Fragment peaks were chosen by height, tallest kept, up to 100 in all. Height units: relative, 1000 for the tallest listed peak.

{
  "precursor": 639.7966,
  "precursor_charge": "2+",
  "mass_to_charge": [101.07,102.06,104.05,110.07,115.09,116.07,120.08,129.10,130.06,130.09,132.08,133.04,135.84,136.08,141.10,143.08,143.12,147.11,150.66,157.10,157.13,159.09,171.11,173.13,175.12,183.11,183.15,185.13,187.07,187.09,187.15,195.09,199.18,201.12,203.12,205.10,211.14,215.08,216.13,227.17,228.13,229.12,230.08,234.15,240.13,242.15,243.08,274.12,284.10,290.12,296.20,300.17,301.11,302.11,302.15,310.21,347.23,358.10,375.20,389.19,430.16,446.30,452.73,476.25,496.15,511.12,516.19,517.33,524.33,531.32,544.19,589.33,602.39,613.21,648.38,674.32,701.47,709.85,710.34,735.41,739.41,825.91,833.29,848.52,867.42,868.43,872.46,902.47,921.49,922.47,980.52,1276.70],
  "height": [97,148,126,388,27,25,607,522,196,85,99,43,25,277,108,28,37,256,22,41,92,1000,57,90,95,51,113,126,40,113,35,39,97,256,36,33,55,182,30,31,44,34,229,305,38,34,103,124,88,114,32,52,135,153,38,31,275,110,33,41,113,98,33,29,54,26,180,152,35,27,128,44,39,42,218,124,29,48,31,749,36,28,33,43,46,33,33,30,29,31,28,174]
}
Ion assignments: 147.11 is y1 | 234.15 is y2 | 347.23 is y3 | 446.30 is y4 | 517.33 is y5 | 648.38 is y6 | 735.41 is y7 | 921.49 is y8 | 243.08 is b2 | 358.10 is b3 | 544.19 is b4 | 833.29 is b7 | 129.10 is y1-H2O | 130.09 is y1-NH3 | 216.13 is y2-H2O | 452.73 is y8-NH3 2+ | 613.21 is b5-H2O | 215.08 is a2 | 516.19 is a4 | 290.12 is internal SMA | 302.15 is internal MAV | 104.05 is M immonium | 159.09 is W immonium
Plausible peptides:
  C(+39.99)VDWSMAVLSK	75%
  other	25%
Neutral mass: 1277.579 Da

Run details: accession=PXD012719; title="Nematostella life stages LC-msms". Sample: Nematostella vectensis. Cleaved with trypsin. What were the spectra measured on? Q Exactive. Fragments with a clear isotope pattern were recalculated as singly charged ions.